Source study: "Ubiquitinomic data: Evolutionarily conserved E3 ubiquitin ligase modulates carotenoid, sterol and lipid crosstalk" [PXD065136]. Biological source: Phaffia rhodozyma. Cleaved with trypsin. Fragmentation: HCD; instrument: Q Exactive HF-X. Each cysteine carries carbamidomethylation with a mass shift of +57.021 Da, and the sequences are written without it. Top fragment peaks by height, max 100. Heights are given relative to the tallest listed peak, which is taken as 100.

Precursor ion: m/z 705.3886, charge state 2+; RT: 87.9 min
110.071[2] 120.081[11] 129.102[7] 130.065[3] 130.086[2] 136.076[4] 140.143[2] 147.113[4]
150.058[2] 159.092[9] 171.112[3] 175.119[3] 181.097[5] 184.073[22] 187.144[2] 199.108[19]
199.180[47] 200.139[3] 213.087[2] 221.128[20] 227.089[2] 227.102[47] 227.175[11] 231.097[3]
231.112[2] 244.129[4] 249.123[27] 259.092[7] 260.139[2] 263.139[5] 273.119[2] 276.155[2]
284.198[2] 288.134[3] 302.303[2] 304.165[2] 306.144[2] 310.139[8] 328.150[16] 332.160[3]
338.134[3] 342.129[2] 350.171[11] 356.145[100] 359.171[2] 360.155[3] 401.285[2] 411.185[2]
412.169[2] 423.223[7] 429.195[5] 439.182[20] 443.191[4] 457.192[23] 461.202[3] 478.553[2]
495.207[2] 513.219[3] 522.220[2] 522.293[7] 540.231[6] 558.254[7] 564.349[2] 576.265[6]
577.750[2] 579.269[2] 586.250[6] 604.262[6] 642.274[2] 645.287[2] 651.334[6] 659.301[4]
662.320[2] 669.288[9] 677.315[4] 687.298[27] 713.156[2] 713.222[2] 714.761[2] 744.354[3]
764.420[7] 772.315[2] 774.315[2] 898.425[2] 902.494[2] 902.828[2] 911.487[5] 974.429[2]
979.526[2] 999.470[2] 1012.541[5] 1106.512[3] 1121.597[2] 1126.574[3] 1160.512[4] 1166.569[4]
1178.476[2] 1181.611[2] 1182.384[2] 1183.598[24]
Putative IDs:
1. IIGNTFIEVFEK [0.99]
Calculated mass: 1408.7602 Da
Cleavages seen: 10 of 11
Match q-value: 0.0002
Source protein: GMP synthase [glutamine-hydrolyzing] (A0A0F7SW37)
Location: 316-327
Protein's organism: Phaffia rhodozyma
Residues the ladder does not order: none
Interpreted peaks: a2 199.18, y10 1183.60, imm. F 120.08, b2 227.18, y3 423.22, y6 764.42, y4 522.29, y1-H2O 129.10, y5 651.33, y8 1012.54, y7 911.49, y10-NH3 1166.57, y1 147.11, y9 1126.57, internal GNT 273.12, y1-NH3 130.09, b3 284.20, y2 276.16